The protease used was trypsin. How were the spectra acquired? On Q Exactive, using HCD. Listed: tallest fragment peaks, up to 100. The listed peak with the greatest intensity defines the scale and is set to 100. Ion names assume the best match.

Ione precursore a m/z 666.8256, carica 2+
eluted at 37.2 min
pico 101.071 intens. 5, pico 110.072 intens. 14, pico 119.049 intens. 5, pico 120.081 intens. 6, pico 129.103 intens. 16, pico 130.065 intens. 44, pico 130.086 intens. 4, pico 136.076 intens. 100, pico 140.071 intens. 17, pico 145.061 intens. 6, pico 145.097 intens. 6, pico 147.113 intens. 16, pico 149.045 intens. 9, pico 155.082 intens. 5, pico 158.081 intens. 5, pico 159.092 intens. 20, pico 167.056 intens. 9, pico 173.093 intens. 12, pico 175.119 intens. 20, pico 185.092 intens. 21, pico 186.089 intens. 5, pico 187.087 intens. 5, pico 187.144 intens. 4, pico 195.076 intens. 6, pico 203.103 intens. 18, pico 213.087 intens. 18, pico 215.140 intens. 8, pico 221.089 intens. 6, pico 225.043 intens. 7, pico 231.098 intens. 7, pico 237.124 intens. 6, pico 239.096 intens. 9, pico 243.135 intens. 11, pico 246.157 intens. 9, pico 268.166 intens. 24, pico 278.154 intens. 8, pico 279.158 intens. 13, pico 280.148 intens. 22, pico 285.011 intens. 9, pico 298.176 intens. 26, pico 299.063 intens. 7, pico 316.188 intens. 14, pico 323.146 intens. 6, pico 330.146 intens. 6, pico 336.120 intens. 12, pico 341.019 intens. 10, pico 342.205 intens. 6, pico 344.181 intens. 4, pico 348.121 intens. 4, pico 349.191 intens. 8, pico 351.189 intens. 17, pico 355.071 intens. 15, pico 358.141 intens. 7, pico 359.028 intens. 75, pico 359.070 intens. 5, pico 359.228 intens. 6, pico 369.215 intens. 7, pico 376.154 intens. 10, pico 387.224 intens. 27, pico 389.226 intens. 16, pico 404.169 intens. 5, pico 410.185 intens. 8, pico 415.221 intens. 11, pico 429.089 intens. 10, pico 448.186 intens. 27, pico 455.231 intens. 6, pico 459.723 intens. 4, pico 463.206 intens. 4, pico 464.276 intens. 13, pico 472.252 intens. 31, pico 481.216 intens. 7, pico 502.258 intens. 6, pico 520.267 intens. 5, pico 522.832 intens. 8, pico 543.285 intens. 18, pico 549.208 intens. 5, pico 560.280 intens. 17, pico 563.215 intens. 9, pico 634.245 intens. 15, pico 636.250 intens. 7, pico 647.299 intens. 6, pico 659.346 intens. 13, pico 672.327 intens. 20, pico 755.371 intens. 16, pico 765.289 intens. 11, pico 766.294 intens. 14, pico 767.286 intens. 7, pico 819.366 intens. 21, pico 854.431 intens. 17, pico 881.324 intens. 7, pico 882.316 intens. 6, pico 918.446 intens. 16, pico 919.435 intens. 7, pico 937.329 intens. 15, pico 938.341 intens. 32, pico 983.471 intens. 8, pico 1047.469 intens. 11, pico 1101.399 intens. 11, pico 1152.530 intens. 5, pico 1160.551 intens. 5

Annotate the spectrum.
175.119 y(1) +R, 472.252 y(4) +PAE, 543.285 y(5) +A, 672.327 y(6) +E, 819.366 y(7) +M(ox), 410.185 y(7) 2+, 918.446 y(8) +V, 459.723 y(8) 2+, 1047.469 y(9) +E, 1160.551 y(10) +L, 173.093 b(2) +AT, 415.221 b(4) +LE, 455.231 y(4)-NH3, 755.371 y(7)-CH4SO, 854.431 y(8)-CH4SO, 155.082 b(2)-H2O, 268.166 b(3)-H2O, 145.097 a(2), 387.224 a(4)

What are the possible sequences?
#1 ATLEVM(ox)EAPAER (99%)

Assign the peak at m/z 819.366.
The peak at m/z 819.366 comes from y(7), that is, the last 7 residues (MEAPAER), charge 1+.

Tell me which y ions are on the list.
y1, y4, y5, y6, y7, y8, y9 and y10.

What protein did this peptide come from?
L-threonine 3-dehydrogenase, mitochondrial (Tdh, Q8K3F7), residues 274 to 285.